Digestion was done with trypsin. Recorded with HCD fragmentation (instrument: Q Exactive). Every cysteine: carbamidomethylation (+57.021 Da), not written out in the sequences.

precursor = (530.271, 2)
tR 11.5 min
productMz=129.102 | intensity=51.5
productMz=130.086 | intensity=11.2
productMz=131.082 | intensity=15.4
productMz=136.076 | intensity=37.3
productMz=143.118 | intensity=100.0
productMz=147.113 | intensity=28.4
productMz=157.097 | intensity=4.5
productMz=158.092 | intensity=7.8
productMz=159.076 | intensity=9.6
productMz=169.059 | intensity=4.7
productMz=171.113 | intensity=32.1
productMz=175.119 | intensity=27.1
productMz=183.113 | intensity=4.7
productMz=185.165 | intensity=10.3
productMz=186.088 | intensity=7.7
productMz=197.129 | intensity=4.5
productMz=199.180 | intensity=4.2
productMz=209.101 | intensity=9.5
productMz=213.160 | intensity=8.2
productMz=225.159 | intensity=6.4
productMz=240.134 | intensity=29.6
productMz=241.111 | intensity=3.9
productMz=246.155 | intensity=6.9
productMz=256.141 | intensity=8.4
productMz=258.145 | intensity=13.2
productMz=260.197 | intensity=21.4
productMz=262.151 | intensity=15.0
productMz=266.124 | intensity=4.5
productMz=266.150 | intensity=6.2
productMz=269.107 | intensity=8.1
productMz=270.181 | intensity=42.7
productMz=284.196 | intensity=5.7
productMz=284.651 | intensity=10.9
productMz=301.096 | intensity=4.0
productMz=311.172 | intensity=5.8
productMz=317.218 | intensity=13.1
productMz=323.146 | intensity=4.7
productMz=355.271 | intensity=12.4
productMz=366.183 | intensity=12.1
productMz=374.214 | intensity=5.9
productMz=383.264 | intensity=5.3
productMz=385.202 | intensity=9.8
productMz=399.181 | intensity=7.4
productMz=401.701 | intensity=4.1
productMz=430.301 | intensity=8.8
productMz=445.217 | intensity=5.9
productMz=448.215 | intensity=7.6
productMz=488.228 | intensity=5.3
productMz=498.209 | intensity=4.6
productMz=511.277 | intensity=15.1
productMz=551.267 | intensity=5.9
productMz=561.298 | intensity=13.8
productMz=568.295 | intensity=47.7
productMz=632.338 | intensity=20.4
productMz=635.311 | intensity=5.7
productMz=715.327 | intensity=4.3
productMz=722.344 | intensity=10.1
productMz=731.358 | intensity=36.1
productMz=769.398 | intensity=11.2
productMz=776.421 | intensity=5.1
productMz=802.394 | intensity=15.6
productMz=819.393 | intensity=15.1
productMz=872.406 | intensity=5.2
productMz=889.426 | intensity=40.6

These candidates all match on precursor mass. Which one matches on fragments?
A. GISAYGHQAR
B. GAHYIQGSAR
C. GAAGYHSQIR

The answer is GISAYGHQAR, option A. Matched b and y ions by option: 14 for A, 3 for B and 1 for C.

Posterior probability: 99%
Marked peaks: {"internal SA-CO": 131.082, "Y immonium": 136.076, "a2": 143.118, "y1-NH3": 158.092, "internal SA": 159.076, "b2": 171.113, "y1": 175.119, "b3-H2O": 240.134, "y2": 246.155, "b3": 258.145, "internal HQ": 266.124, "y5++": 284.651, "b4-H2O": 311.172, "internal GHQ": 323.146, "y6++": 366.183, "y3": 374.214, "b8-NH3++": 399.181, "y7++": 401.701, "y8++": 445.217, "y4": 511.277, "y5-NH3": 551.267, "y5": 568.295, "y6": 731.358, "y7": 802.394, "y8-NH3": 872.406, "y8": 889.426}